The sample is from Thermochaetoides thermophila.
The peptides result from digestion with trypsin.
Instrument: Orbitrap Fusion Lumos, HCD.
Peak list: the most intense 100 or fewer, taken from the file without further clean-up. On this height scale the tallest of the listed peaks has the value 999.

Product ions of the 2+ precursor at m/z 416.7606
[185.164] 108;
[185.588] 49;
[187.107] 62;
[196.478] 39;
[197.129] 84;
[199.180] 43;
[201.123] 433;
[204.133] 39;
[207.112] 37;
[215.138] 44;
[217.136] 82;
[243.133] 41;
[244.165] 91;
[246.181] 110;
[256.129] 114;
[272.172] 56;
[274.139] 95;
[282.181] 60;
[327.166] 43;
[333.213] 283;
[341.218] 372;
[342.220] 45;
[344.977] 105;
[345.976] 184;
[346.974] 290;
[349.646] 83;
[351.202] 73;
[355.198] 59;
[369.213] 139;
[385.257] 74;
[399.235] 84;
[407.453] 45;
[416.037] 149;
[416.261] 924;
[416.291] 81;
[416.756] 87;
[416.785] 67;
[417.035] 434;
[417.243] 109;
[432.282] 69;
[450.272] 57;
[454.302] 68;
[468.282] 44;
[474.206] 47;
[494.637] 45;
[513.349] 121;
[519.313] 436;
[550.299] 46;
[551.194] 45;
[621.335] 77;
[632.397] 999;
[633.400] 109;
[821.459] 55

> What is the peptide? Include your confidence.
SIISVSVK - firm

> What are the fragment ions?
246.18 -> y2 | 333.21 -> y3 | 432.28 -> y4 | 519.31 -> y5 | 632.40 -> y6 | 201.12 -> b2 | 187.11 -> internal-SV | 256.13 -> internal-SVS-H2O | 274.14 -> internal-SVS | 633.40 -> y6 13C

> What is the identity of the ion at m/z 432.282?
The peak at m/z 432.282 comes from y4, that is, the last 4 residues (VSVK), charge 1+.